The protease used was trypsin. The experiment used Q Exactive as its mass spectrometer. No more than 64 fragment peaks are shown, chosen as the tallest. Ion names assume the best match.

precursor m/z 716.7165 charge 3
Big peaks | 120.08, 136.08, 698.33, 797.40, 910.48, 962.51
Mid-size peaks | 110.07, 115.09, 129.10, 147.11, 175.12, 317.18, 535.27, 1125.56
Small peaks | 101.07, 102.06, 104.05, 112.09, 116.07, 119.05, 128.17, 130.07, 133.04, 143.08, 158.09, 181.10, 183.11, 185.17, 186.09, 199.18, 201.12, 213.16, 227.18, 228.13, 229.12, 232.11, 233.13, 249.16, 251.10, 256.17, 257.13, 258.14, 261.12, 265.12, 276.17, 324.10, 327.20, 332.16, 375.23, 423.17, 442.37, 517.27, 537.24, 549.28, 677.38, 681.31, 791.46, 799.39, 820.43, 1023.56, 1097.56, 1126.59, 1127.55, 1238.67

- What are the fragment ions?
  immonium Y = 136.08 | y5 = 698.33 | y6 = 797.40 | y7 = 910.48 | b10 = 962.51 | y1 = 175.12 | b11 = 1125.56 | y4 = 535.27 | immonium H = 110.07 | a2 = 115.09 | internal-LV-CO = 185.17 | b7 = 677.38 | b12 = 1238.67 | internal-YC[Carbamidomethyl] = 324.10 | y3 = 375.23 | b2 = 143.08 | b4 = 327.20 | y2 = 276.17 | y8 = 1023.56 | internal-VT = 201.12 | b3 = 256.17 | internal-LL = 227.18 | internal-NL = 228.13 | y1-NH3 = 158.09 | y5-NH3 = 681.31 | internal-LL-CO = 199.18 | immonium C(cam) = 133.04 | internal-VYC[Carbamidomethyl] = 423.17 | internal-LV = 213.16 | immonium R-NH3 = 112.09 | internal-VT-H2O = 183.11

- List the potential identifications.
  AAIAVHNLGDYLLVYC[Carbamidomethyl]VTR
Certainty: firm, 99%

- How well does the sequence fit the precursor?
  Referenced to the computed m/z of 716.7139, the error is +3.7 ppm.

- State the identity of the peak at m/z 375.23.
  m/z 375.23 is due to y3, that is, the last 3 residues (VTR), charge 1+.

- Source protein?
  Uncharacterized protein (FUT82_07795, A0A0B7GPS7, Treponema phagedenis), residues 212 to 230.

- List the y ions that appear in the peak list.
  y1, y2, y3, y4, y5, y6, y7 and y8.